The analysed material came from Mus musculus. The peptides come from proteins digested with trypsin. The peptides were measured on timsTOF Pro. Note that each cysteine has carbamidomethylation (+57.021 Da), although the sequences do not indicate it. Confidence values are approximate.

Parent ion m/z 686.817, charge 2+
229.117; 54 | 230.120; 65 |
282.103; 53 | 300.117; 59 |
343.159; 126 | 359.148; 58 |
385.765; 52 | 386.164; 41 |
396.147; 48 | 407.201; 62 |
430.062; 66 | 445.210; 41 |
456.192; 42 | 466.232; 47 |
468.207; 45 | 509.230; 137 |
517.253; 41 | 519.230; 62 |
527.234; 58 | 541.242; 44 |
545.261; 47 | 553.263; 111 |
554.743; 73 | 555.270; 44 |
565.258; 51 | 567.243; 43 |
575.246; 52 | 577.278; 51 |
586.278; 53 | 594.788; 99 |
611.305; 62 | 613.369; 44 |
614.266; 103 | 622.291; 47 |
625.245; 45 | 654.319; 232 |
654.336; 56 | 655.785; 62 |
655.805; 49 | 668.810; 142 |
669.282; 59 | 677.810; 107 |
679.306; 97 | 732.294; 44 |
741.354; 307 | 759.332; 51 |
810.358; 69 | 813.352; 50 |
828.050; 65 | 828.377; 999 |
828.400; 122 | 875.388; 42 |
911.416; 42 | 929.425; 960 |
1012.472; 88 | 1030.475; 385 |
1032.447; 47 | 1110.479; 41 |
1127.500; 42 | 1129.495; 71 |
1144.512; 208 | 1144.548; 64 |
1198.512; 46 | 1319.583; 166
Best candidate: DLNTTSSTSYQR [0.99]
Chemical formula: C55H89N17O24; Calculated mass: 1371.6266 Da; Backbone bonds with an ion: 9 of 11; Source protein: Membrane-spanning 4-domains, subfamily A, member 14 (Ms4a14, A0A087WSD2); Residues: 1212-1223; Neutral mass: 1371.619 Da
Annotation:
229.12  b2
343.16  b3
466.23  y3
527.23  b5-H2O
545.26  b5
553.26  y4
614.27  b6-H2O
654.32  y5
677.81  precursor-H2O 2+
741.35  y6
810.36  y7-H2O
828.38  y7
911.42  y8-H2O
929.43  y8
1012.47  y9-H2O
1030.48  y9
1127.50  y10-NH3
1144.51  y10
1198.51  b11